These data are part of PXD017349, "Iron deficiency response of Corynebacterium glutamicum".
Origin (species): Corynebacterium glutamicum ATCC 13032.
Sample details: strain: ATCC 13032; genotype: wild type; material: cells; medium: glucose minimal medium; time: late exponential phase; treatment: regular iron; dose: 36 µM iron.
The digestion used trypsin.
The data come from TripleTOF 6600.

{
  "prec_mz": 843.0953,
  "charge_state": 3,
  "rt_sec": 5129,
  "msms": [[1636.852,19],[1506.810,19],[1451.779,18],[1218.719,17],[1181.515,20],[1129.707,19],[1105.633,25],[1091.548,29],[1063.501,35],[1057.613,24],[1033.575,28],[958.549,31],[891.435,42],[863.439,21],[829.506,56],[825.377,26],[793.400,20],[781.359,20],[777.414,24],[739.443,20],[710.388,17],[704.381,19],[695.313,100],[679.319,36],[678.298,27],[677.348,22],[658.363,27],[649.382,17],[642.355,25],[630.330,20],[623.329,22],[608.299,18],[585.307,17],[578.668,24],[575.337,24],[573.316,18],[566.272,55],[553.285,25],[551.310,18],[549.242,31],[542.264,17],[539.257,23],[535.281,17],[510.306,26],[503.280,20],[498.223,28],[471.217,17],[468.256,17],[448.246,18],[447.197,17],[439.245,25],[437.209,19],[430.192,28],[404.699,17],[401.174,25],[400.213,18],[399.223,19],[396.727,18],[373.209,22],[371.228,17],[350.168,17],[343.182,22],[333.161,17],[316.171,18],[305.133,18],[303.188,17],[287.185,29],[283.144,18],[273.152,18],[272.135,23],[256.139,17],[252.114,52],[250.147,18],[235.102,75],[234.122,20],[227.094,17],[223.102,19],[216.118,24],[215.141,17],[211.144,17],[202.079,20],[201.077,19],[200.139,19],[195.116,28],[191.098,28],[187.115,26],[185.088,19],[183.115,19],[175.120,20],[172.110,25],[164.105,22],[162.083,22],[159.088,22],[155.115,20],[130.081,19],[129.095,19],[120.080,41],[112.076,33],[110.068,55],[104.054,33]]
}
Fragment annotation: 175.12 -> y1 +R, 829.51 -> y6, 958.55 -> y7 +E, 1105.63 -> y8 +F, 1218.72 -> y9 +L, 1636.85 -> y13, 252.11 -> b2 +NH, 227.09 -> b4^2 +SN, 566.27 -> b5 +L, 695.31 -> b6 +E, 891.44 -> b8 +PV, 200.14 -> y3-NH3^2, 549.24 -> b5-NH3, 437.21 -> b8-H2O^2, 863.44 -> a8, 104.05 -> imm M, 120.08 -> imm F
ID: NHSNLEPVMSAELFENWLLKR (prob. 0.99)
Mods: none | Formula: C113H175N31O33S | Calculated mass: 2526.2689 Da | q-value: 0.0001 | Protein match: Phosphate acetyltransferase (cgR_2656, A0AB72VE67) | Location: 125-145 | Taxon: Corynebacterium glutamicum | Order not shown by the fragments: N1-H2, S3-N4, P7-V8, M9-E12, N16-K20